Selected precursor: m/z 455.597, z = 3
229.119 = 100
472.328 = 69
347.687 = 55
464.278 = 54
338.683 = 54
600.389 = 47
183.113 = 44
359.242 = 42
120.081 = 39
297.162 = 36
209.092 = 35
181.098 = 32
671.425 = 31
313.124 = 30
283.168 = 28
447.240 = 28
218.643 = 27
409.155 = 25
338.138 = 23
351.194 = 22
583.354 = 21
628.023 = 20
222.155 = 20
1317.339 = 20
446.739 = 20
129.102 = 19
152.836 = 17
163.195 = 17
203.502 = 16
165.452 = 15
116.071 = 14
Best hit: LRGHETAQILAR
Estimated confidence: secure
Could also be: -
Calculated mass: 1363.7684 Da; Matched intensity: 45%; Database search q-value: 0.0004; Observed mass: 1363.769 Da; Residues whose order the peaks leave open: L1-H4, L10-R12
Identified fragments:
297.162	b5(2+)
338.683	b6-18(2+)
347.687	b6(2+)
351.194	int. RGH
359.242	y3
447.240	b8(2+)
464.278	b4
472.328	y4
583.354	y5-17
600.389	y5
671.425	y6

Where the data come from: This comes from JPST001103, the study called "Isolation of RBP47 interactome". organism=Arabidopsis thaliana. The study asks whether the stress granule protein TSN acts as a scaffold for stress granule composition in Arabidopsis. GFP-RBP47 protein complexes were immunoprecipitated from leaves of wild-type and tsn1 tsn2 double knockout plants under normal (23°C) or heat stress (39°C, 60 min) conditions. Free-GFP plants were the control, with two biological replicates. Conditions of this sample: material: leaf; extract: anti-GFP immunoprecipitate, on-bead tryptic digest. Protease: trypsin. Run on LTQ Orbitrap.